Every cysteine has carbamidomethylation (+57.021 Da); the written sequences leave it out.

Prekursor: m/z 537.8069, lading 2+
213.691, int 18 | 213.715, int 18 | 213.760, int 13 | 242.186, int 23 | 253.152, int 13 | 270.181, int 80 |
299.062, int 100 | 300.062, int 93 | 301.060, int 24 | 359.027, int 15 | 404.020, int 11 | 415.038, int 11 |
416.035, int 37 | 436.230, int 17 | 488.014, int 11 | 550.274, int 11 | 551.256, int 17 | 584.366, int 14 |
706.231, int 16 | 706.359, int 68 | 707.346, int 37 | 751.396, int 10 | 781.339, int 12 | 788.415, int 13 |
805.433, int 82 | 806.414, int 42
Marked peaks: 436.230 [y_4]; 550.274 [y_5 +N]; 706.359 [y_7 +GV]; 805.433 [y_8 +V]; 270.181 [b_2 +VK(+42.01)]; 253.152 [b_2-NH3]; 242.186 [a_2]
Ranked matches:
* VK(+42.01)VGVNGFGR (90%)
Monoisotopic mass: 1073.5982 Da
Error: +1.0 ppm
Backbone bonds with an ion: 4 of 9
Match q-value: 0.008
Protein match: Glyceraldehyde-3-phosphate dehydrogenase (GAPDH, P04406)
Observed mass: 1073.599 Da
Order taken from the database: V1-K2, G4-V5, G7-R10

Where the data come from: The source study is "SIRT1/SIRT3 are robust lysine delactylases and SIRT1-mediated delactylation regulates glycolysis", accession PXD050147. The sample material stems from Homo sapiens. Conditions of this sample: strain: HepG2; material: cells; health: hepatoblastoma; genotype: wild type; extract: lysine acetylation peptide enrichment (pan anti-Kac). Digestion enzyme: trypsin. How were the spectra acquired? On Q Exactive HF, using HCD.